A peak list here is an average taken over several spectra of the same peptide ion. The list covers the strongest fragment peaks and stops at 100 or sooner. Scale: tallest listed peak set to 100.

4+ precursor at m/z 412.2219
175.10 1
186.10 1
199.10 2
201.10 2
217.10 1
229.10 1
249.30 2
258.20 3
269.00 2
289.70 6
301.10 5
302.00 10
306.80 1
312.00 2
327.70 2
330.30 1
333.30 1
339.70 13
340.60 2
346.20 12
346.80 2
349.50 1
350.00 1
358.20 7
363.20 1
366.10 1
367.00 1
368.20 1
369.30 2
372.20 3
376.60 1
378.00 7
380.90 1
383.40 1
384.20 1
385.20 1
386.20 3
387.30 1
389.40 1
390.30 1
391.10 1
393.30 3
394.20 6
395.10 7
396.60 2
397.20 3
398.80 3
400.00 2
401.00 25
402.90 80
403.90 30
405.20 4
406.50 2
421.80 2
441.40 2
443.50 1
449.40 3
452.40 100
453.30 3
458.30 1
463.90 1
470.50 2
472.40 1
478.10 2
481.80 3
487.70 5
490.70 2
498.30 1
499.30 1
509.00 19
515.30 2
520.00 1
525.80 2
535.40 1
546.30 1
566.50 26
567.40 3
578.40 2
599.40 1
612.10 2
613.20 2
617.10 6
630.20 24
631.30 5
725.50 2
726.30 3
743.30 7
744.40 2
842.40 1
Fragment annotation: 301.10 [b3], 302.00 [y7³⁺], 312.00 [y2], 339.70 [y8³⁺], 346.20 [y5²⁺], 402.90 [y6²⁺], 452.40 [y7²⁺], 509.00 [y8²⁺], 515.30 [b5], 566.50 [y9²⁺], 578.40 [y4], 630.20 [b6], 631.30 [b6 13C], 743.30 [b7], 744.40 [b7 13C]
Candidate: ANDITDIVILHEHR [99%]
Mods: none
Elemental formula: C71H116N22O23
Calculated monoisotopic mass: 1644.8584 Da
Backbone bonds with an ion: 8 of 13
Protein match: U3 small nucleolar ribonucleoprotein protein imp4 (imp4, O13823)
Position in protein: 131-144
Organism: Schizosaccharomyces pombe

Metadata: In terms of species, the sample is from Schizosaccharomyces pombe. Acquired with CID fragmentation. Low-resolution MS/MS; allow 0.5 m/z on fragment masses.